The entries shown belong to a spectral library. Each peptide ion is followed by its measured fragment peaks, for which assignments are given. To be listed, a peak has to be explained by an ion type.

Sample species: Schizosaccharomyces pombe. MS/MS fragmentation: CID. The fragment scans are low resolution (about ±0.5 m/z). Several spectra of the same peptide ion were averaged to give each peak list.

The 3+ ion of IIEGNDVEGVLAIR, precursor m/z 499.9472
227.2	7	b2
288.2	37	y2
359.3	77	y3
371.2	16	b7^2+
379.3	9	y7^2+
435.8	15	b8^2+
464.3	14	b9^2+
472.3	100	y4
473.3	16	y4 iso1
513.9	34	b10^2+
570.4	79	b11^2+
606.0	63	b12^2+
625.3	5	b6-NH3
636.4	21	y12^2+
642.3	25	b6
643.4	6	b6 iso1
662.4	13	b13^2+
741.4	15	b7
757.5	33	y7
758.4	7	y7 iso1
870.4	10	b8
871.4	6	b8 iso1
927.4	31	b9
928.5	8	b9 iso1
1026.5	31	b10
1027.6	10	b10 iso1
P(correct): 0.99

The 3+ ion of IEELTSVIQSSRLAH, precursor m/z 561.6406
215.2	5	a2
243.1	6	b2
372.3	2	b3
485.5	2	b4
600.0	15	y11^2+
656.5	15	y12^2+
670.5	2	y6
712.1	10	y13-H2O^2+
721.1	100	y13^2+
776.7	5	y14-H2O^2+
785.6	21	y14^2+
798.8	2	y7
911.7	1	y8
P(correct): 0.99

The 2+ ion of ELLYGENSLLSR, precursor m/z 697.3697
243.1	5	b2
262.2	12	y2
338.2	4	b3-H2O
356.3	5	b3
375.3	17	y3
488.5	8	y4
501.3	14	b4-H2O
575.4	11	y5
576.3	29	b5
688.4	12	prec-H2O^2+
689.4	23	y6
818.5	13	y7
875.5	100	y8
876.6	14	y8 iso1
888.5	5	b8-H2O
1002.5	9	b9-NH3
1019.5	5	b9
1038.5	55	y9
1039.6	15	y9 iso1
1151.6	11	y10
1152.7	5	y10 iso1
P(correct): 0.99

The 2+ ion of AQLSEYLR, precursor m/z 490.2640
175.1	2	y1
183.1	8	b2-NH3
200.1	23	b2
288.3	2	y2
313.2	14	b3
382.2	1	b4-H2O
400.3	2	b4
433.3	1	y3-H2O
451.3	7	y3
454.8	2	y7^2+
481.5	36	prec-H2O^2+
511.3	1	b5-H2O
529.3	2	b5
580.3	8	y4
667.3	60	y5
668.4	3	y5 iso1
762.4	2	y6-H2O
780.4	100	y6
781.5	7	y6 iso1
805.3	4	b7
P(correct): 0.99

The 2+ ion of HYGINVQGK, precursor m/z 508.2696
186.1	2	y2-H2O
204.1	5	y2
273.1	21	a2
301.1	58	b2
315.2	6	y3-NH3
332.3	4	y3
340.2	6	b3-H2O
431.3	3	y4
499.5	53	prec-H2O^2+
545.3	8	y5
585.2	6	b5
586.2	3	b5 iso1
656.3	3	a6
658.4	8	y6
659.5	3	y6 iso1
666.4	2	b6-H2O
684.3	9	b6
715.4	100	y7
716.5	31	y7 iso1
794.4	2	b7-H2O
812.4	14	b7
813.5	5	b7 iso1
861.5	2	y8-NH3
869.5	5	b8
878.4	44	y8
879.5	20	y8 iso1
P(correct): 0.99

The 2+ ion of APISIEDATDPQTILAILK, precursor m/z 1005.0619
373.1	6	y3
444.5	13	y4
454.4	4	a5
464.3	7	b5-H2O
557.5	23	y5
593.3	7	b6-H2O
611.5	14	b6
652.4	8	y6-H2O
670.6	11	y6
708.3	8	b7-H2O
726.4	26	b7
771.5	11	y7
779.3	14	b8-H2O
797.4	18	b8
880.3	26	b9-H2O
881.4	13	b9-H2O iso1
898.4	12	b9
978.6	15	y9-H2O
996.7	60	y9
1111.7	100	y10
1112.7	38	y10 iso1
1212.6	100	y11
1213.7	41	y11 iso1
1265.8	7	y12-H2O
1283.7	42	y12
1284.5	19	y12 iso1
1321.7	7	b13-H2O
1398.7	57	y13
1399.8	30	y13 iso1
1434.6	12	b14-H2O
1435.4	6	b14-H2O iso1
1452.7	16	b14
1453.7	13	b14 iso1
1509.8	15	y14-H2O
1527.7	63	y14
1528.8	35	y14 iso1
1565.9	12	b15
1641.0	9	y15
1732.0	12	b17-H2O
P(correct): 0.99